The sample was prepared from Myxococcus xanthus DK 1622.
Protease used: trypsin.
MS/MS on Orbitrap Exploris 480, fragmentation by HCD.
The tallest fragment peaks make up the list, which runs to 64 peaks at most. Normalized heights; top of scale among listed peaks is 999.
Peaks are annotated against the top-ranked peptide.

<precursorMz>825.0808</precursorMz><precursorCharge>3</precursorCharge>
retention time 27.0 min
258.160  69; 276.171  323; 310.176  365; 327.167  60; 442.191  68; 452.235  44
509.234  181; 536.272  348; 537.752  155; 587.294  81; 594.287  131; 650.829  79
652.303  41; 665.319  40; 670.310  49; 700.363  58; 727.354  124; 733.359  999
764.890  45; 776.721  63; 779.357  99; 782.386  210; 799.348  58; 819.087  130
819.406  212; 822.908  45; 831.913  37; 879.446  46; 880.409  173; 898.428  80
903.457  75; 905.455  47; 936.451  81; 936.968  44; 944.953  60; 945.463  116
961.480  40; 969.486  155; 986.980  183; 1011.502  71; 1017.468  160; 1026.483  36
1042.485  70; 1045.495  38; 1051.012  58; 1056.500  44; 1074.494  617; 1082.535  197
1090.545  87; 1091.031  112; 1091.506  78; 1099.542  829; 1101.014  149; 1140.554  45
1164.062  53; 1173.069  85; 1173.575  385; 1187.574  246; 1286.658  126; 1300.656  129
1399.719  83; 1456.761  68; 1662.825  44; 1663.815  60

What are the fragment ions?
310.176: y2 +YK, 536.272: y4 +PE, 665.319: y5 +E, 779.357: y6 +N, 880.409: y7 +T, 1017.468: y8 +H, 509.234: y8++, 1187.574: y10 +LG, 594.287: y10++, 1300.656: y11 +I, 650.829: y11++, 700.363: y12++ +V, 764.890: y13++ +E, 936.451: y16++ +DID, 986.980: y17++ +T, 1051.012: y18++ +Q, 1099.542: y19++ +P, 733.359: y19+++, 1173.069: y20++ +F, 782.386: y20+++, 276.171: b2 +KF, 945.463: b8, 1074.494: b9 +E, 537.752: b9++, 1173.575: b10 +V, 587.294: b10++, 1286.658: b11 +I, 1399.719: b12 +L, 1456.761: b13 +G, 969.486: b17++, 1082.535: b19++ +PE, 1164.062: b20++ +Y, 1042.485: y18-NH3++, 1090.545: y19-H2O++, 1091.031: y19-NH3++, 258.160: b2-H2O, 1056.500: b9-H2O, 819.087: precursor-H2O+++, 819.406: precursor-NH3+++, 327.167: internal PQT, 442.191: internal PQTD

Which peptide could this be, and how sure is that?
{"KFPQTDIDEVILGHTNEPEYK": "high, 99%"}